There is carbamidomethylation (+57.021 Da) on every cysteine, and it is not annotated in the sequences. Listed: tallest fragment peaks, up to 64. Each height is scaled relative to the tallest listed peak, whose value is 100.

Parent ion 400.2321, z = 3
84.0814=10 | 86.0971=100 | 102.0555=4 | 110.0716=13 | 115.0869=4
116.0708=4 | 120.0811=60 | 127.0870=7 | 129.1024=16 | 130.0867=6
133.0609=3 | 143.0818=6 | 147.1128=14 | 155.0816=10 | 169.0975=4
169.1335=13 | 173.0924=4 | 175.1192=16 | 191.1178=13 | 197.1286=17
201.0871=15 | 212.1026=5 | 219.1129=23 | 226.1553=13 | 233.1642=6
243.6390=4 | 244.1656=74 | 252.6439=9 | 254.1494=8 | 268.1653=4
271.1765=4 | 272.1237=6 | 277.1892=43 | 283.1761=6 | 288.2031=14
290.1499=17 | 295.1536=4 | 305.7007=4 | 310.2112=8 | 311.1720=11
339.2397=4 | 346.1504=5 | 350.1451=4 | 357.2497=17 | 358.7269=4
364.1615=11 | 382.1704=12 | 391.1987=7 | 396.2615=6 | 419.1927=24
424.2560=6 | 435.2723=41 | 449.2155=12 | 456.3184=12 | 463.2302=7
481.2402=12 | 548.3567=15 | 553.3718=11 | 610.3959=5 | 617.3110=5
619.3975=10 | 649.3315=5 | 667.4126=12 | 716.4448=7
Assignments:
y1 147.1128
y2 244.1656
y3 357.2497
y4 456.3184
y5 553.3718
y5++ 277.1892
y6 610.3959
y6++ 305.7007
y7 667.4126
b2 219.1129
b3 290.1499
b4 419.1927
y1-H2O 129.1024
y1-NH3 130.0867
y2-H2O 226.1553
y3-H2O 339.2397
a2 191.1178
a4 391.1987
internal AA-CO 115.0869
internal GP-CO 127.0870
internal AA 143.0818
internal GP 155.0816
internal PV-CO 169.1335
internal AE-CO 173.0924
internal PV 197.1286
internal AE 201.0871
internal GGP 212.1026
internal GPV 254.1494
internal AAE 272.1237
internal PVI 310.2112
internal GGPV 311.1720
imm. K-NH3 84.0814
imm. L/I 86.0971
imm. E 102.0555
imm. F 120.0811
Possible peptides:
#1 FAAEIGGPVIPK (99%)
Formula: C57H91N13O15
Calculated monoisotopic mass: 1197.6758 Da
Precursor mass error: -1.1 ppm
Intensity explained: 70%
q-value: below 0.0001
Precursor neutral mass: 1197.674 Da
Residues whose order the peaks leave open: F1-A2

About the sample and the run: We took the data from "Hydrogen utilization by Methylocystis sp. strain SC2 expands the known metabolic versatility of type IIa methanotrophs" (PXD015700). The sample was prepared from Methylocystis hydrogenophila. The sample: strain: SC2; material: cells. Proteins were proteolysed with trypsin. Spectra from Q Exactive.